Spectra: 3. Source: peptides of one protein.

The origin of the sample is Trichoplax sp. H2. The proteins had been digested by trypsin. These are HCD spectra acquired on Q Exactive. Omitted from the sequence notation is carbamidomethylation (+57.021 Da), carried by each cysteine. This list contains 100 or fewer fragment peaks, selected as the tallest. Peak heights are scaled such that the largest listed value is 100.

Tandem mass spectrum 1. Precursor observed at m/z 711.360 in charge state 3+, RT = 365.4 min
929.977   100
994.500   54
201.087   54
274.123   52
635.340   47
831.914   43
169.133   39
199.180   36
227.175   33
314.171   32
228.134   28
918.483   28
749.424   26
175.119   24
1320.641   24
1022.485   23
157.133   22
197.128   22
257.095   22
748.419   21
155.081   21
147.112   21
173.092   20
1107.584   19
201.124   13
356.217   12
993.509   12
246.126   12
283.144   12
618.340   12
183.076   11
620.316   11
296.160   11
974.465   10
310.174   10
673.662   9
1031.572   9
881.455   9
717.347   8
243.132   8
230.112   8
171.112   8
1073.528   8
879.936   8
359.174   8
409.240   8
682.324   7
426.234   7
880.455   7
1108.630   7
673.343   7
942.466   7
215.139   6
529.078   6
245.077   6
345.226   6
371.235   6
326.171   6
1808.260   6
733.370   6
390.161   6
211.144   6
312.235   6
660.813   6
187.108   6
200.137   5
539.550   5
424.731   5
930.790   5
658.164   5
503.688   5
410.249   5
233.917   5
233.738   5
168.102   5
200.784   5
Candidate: LCPVTQICEIGKDCIGLR (almost certain, 99%)
Annotation: 175.12 y1, 246.13 a2, 274.12 b2, 345.23 y3, 426.23 int PVTQ, 618.34 y5, 660.81 y11 2+, 673.66 y17 3+, 682.32 b6-NH3, 733.37 y6, 831.91 y14 2+, 881.46 y15 2+, 918.48 y8, 929.98 y16 2+, 1031.57 y9, 1320.64 y11

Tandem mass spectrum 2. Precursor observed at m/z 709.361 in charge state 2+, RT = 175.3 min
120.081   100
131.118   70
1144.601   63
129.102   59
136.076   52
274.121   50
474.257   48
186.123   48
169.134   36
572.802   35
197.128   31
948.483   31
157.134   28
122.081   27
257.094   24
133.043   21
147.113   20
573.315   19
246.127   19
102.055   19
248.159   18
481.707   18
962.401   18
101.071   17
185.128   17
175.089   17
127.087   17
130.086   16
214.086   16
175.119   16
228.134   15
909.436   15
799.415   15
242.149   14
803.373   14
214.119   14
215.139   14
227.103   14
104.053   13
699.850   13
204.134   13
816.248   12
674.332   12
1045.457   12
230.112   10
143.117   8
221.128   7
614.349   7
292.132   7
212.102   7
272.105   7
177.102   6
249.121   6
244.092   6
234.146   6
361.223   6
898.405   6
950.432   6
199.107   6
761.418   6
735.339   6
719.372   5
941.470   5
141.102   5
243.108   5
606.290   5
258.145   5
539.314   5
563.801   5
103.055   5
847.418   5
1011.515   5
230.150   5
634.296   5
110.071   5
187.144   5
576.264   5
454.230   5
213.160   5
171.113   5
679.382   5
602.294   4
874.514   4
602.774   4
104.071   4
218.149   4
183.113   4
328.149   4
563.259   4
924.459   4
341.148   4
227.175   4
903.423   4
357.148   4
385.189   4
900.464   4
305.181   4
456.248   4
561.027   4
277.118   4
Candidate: LCPVTQICEIGK (almost certain, 99%)
Annotation: 101.07 immonium Q, 102.06 immonium E, 129.10 y1-H2O, 130.09 y1-NH3, 133.04 immonium C(cam), 147.11 y1, 186.12 y2-H2O, 204.13 y2, 246.13 a2, 274.12 b2, 563.80 y10-H2O 2+, 572.80 y10 2+, 606.29 y5, 719.37 y6, 948.48 y8, 1144.60 y10

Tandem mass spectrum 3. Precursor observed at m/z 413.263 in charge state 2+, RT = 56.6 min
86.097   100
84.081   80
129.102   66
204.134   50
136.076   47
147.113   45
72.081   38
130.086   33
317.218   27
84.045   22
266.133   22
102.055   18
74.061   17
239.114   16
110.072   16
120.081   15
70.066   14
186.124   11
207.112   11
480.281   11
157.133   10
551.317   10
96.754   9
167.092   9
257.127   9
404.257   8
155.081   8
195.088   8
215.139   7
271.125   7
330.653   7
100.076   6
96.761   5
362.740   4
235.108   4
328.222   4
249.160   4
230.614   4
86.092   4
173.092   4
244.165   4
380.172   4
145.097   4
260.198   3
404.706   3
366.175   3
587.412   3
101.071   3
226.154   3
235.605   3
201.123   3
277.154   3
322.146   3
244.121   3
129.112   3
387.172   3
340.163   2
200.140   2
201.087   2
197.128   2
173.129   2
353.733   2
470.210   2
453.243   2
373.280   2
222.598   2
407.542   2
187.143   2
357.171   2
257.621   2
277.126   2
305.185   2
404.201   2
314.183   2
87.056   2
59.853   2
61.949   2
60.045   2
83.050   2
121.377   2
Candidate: THTILIK (almost certain, 99%)
Annotation: 74.06 a1, 84.08 immonium K-NH3, 86.10 immonium L/I, 110.07 immonium H, 129.10 y1-H2O, 130.09 y1-NH3, 147.11 y1, 239.11 b2, 260.20 y2, 328.22 int TIL, 340.16 b3, 353.73 y6-H2O 2+, 362.74 y6 2+, 373.28 y3, 404.26 p-H2O 2+, 453.24 b4, 587.41 y5

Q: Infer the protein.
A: Coatomer subunit alpha (TRIADDRAFT_24616, B3RTT6, Trichoplax adhaerens).

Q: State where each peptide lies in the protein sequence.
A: THTILIK (435-441), LCPVTQICEIGK (1198-1209), LCPVTQICEIGKDCIGLR (1198-1215).

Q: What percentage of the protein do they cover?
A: 25 out of 1222 residues (2%).